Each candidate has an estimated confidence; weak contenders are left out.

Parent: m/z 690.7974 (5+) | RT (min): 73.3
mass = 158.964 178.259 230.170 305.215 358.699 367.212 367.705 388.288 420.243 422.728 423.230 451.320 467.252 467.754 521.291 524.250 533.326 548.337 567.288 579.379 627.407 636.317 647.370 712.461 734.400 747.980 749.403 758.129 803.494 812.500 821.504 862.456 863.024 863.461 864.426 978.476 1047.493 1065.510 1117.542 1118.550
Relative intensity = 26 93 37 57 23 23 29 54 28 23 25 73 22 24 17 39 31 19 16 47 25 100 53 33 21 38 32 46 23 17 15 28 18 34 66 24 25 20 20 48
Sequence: [+304.2071]-SEDLDNSIDK[+304.2071]TEAGIK[+304.2071]ELQK[+304.2071]
Est. probability: 0.99
Precursor mass error: +2.9 ppm; Protein: Structural maintenance of chromosomes protein 3 (Smc3, Q9CW03); Order not fixed by the main ion series: S1-E2, D9-K10, G14-I15, E17-L18
Fragment annotation: 305.215 cleaved tag | 451.320 y1+ | 521.291 b2+ | 548.337 internal-DK[+304.2071] | 579.379 y2+ | 627.407 y5++ | 636.317 b3+ | 712.461 y7++ | 747.980 y8++ | 749.403 b4+ | 758.129 y12+++ | 803.494 y4-H2O+ | 812.500 y9++ | 821.504 y4+ | 863.024 y10++ | 863.461 b10++ | 864.426 b5+ | 978.476 b6+ | 1047.493 b7-H2O+ | 1065.510 b7+

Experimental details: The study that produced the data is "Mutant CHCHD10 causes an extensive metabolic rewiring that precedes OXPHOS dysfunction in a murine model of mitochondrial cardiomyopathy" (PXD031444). Biological source: Mus musculus. Sample details: material: heart. Proteolytic enzyme: trypsin. Mass spectrometer: Orbitrap Fusion Lumos. Fragmentation method: HCD.